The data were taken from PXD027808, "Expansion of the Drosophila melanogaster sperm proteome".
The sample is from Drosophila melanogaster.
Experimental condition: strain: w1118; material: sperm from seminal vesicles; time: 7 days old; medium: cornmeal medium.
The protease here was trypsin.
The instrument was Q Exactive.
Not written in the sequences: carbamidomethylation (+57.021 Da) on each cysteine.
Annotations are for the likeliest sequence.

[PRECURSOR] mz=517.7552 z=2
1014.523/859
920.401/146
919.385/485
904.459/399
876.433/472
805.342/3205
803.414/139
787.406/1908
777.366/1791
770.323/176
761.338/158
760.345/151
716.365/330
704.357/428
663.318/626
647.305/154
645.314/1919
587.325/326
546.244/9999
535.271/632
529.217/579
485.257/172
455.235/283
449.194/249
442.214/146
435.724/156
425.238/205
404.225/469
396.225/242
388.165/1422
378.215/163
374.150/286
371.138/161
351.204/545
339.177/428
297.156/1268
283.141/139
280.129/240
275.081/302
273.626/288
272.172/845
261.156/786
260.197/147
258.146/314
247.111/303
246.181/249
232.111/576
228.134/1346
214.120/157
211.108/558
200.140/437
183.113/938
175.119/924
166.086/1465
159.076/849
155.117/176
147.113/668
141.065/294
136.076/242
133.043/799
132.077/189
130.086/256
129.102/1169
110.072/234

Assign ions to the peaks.
* 175.119 = y1
* 404.225 = y3
* 535.271 = y4
* 663.318 = y5
* 777.366 = y6
* 876.433 = y7
* 159.076 = b2
* 258.146 = b3
* 645.314 = y5-H2O
* 760.345 = y6-NH3
* 141.065 = b2-H2O

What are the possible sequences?
SAVNQMTQR (0.99)

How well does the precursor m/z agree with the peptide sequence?
With a calculated m/z of 517.7560, the error comes to -1.6 ppm.

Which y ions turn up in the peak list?
y1, y3, y4, y5, y6 and y7.

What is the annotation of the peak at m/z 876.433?
m/z 876.433 = y7; the last 7 residues (VNQMTQR), charge 1+.